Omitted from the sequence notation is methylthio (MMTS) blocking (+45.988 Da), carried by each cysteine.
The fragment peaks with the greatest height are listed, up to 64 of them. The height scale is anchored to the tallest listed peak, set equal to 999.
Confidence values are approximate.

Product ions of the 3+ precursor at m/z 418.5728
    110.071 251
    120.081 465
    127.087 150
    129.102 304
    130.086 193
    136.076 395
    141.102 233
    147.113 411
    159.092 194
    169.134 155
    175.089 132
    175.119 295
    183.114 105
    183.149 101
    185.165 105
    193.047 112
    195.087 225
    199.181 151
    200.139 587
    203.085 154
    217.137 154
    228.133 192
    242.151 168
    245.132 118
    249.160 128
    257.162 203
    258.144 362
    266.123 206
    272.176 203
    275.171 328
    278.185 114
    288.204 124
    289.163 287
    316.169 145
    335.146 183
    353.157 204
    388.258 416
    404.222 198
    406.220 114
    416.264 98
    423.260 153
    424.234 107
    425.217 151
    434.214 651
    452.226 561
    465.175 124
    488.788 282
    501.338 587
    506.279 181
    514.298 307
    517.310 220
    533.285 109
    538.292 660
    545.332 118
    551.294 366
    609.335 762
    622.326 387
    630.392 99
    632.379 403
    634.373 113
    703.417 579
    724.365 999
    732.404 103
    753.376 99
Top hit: GHASVVAMLLQK (99%)
Mods: none; Formula: C55H96N16O15S; Calculated monoisotopic mass: 1252.6962 Da; Bond coverage: 10 of 11; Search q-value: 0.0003; Taxon: Rattus norvegicus; Residues the ladder does not order: G1-H2
What each peak is: 147.113 = y1+ | 275.171 = y2+ | 388.258 = y3+ | 501.338 = y4+ | 632.379 = y5+ | 703.417 = y6+ | 195.087 = b2+ | 266.123 = b3+ | 353.157 = b4+ | 452.226 = b5+ | 551.294 = b6+ | 622.326 = b7+ | 753.376 = b8+ | 129.102 = y1-H2O+ | 130.086 = y1-NH3+ | 257.162 = y2-H2O+ | 258.144 = y2-NH3+ | 335.146 = b4-H2O+ | 434.214 = b5-H2O+ | 533.285 = b6-H2O+ | 316.169 = internal AML | 110.071 = immonium H

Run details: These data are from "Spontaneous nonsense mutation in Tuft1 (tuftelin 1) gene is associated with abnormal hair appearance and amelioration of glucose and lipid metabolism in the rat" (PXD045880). Source species: Rattus norvegicus. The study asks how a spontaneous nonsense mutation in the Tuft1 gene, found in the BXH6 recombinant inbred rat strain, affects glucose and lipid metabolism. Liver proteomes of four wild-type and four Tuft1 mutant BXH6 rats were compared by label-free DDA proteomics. Recorded for this sample: strain: BXH6 recombinant inbred; material: liver; genotype: wild type. Protease for the digest: trypsin. Mass spectrometer Orbitrap Exploris 480, fragmentation HCD.